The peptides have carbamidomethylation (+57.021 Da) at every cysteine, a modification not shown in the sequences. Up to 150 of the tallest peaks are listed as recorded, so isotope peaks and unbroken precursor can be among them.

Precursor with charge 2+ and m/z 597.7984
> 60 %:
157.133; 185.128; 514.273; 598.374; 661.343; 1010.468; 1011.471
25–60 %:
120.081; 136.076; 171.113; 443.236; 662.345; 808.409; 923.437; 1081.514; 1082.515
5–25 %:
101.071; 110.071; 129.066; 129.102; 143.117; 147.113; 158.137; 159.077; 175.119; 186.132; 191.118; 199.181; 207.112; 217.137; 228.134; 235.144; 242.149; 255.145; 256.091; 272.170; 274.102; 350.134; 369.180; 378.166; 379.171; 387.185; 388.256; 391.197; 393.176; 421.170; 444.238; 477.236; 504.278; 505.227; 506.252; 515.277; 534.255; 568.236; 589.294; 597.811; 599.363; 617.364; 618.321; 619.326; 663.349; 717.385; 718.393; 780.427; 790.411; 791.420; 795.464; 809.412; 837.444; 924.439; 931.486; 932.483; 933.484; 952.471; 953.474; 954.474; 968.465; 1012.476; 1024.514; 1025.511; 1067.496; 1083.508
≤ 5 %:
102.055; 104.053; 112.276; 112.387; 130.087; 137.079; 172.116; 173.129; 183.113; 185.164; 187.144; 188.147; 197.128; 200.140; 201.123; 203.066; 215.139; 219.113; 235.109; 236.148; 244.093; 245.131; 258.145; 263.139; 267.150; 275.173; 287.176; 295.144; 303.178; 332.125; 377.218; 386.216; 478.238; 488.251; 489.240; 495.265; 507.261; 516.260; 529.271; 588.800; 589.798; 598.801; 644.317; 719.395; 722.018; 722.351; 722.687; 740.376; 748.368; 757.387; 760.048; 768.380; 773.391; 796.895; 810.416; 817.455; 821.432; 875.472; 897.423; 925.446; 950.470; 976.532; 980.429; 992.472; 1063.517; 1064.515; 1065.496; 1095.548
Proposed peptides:
#1 IASDFFAGNPR, probability 99%
Modifications: none | Molecular formula: C54H79N15O16 | Precursor mass error: -0.6 ppm | Backbone bonds with an ion: 9 of 10 | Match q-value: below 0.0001 | Neutral mass: 1193.582 Da
Assigned peaks: [(1010.468, "y9"), (661.343, "y6"), (157.133, "a2"), (185.128, "b2"), (1011.471, "y9 isotope"), (514.273, "y5"), (1081.514, "y10"), (808.409, "y7"), (1082.515, "y10 isotope"), (443.236, "y4"), (120.081, "imm(F)"), (662.345, "y6 isotope"), (809.412, "y7 isotope"), (272.170, "y2"), (1012.476, "y9 2nd isotope"), (515.277, "y5 isotope"), (175.119, "y1"), (255.145, "y2-NH3"), (350.134, "int SDF"), (274.102, "int ASD"), (101.071, "int AG-CO"), (534.255, "b5"), (129.066, "int AG"), (387.185, "b4"), (421.170, "int ASDF"), (444.238, "y4 isotope"), (369.180, "b4-H2O"), (158.137, "a2 isotope"), (191.118, "int FA-CO"), (186.132, "b2 isotope"), (256.091, "int ASD-H2O"), (663.349, "y6 2nd isotope"), (159.077, "int AS"), (386.216, "y3"), (267.150, "int FF-CO"), (810.416, "y7 2nd isotope"), (203.066, "int SD"), (295.144, "int FF"), (588.800, "precursor-H2O^2"), (644.317, "y6-NH3"), (332.125, "int SDF-H2O"), (219.113, "int FA")]
Likely also present: LGAYECILQK/2 at m/z 597.81, with y1 147.113, b2 171.113, b3 242.149, y2 275.173, y3 388.256, y6 790.411, y7 953.474, y8 1024.514

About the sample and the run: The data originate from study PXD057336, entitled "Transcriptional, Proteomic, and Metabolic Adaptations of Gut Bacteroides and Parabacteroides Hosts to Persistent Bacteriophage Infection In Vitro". Digestion enzyme: trypsin. Peptides were fragmented with HCD and the spectra were recorded on Orbitrap Exploris 480.